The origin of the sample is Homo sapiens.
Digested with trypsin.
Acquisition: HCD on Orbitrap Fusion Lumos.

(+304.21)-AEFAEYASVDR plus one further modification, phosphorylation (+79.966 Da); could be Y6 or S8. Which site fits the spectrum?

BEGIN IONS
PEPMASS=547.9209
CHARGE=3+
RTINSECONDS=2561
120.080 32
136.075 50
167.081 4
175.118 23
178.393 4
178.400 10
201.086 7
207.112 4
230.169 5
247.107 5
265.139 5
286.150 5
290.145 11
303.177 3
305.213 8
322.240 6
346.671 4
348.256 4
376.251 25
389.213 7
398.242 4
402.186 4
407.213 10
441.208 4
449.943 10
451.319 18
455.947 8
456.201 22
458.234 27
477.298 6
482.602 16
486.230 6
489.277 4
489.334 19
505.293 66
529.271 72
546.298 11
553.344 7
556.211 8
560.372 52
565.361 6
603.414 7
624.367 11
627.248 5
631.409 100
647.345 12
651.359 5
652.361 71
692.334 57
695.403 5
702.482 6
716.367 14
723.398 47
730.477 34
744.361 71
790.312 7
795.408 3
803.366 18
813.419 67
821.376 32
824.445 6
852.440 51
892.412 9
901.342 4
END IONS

Assigned site S8: (+304.21)-AEFAEYAS(+79.97)VDR. S8 fits y4 at 556.211 and y5 at 627.248; the alternative, Y6, fails to.

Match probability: 0.99
Marked peaks: 120.080 = Imm-F, 136.075 = Imm-Y, 175.118 = y1, 201.086 = internal-AE, 265.139 = y5-H3PO4++, 290.145 = y2, 305.213 = cleaved tag, 346.671 = y6-H3PO4++, 348.256 = a1, 376.251 = b1, 389.213 = y3, 458.234 = y4-H3PO4, 477.298 = a2, 505.293 = b2, 529.271 = y5-H3PO4, 556.211 = y4, 624.367 = a3, 627.248 = y5, 652.361 = b3, 692.334 = y6-H3PO4, 695.403 = a4, 723.398 = b4, 790.312 = y6, 821.376 = y7-H3PO4, 824.445 = a5, 852.440 = b5, 892.412 = y8-H3PO4, 901.342 = y7-H2O